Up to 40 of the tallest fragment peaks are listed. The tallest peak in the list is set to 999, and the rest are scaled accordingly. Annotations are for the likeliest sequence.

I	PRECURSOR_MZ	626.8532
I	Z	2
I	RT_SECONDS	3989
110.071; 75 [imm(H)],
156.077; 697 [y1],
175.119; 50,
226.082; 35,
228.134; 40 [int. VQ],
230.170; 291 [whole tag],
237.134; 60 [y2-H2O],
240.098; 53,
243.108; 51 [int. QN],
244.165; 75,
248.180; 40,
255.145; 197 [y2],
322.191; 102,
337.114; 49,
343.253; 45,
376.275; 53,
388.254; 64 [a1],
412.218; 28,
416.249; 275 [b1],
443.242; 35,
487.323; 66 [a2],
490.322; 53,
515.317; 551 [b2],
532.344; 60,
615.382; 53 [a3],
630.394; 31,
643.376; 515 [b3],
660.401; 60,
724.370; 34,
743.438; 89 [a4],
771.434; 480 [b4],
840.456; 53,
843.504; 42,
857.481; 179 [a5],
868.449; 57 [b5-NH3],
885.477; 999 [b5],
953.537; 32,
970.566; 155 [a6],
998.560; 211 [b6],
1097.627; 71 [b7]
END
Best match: [TMT6plex]-WVQQNIVH
Confidence in the match: very high
Alternative assignments: -
Mods: a TMT 6/10/11-plex tag on the N-terminus | Precursor error: -0.7 ppm | Cleavages seen: 7 of 7 | From protein: Pyrethroid hydrolase Ces2e (Ces2e, Q8BK48) | Protein positions: 207-214 | Protein's organism: Mus musculus | Precursor neutral mass: 1251.692 Da | Specificity: one end was not made by the enzyme

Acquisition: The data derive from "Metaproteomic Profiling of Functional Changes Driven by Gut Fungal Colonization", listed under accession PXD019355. Sample: Mus musculus. Sample details: material: jejunal tissue. Proteolysis: trypsin. Acquisition: HCD on Orbitrap Fusion Lumos.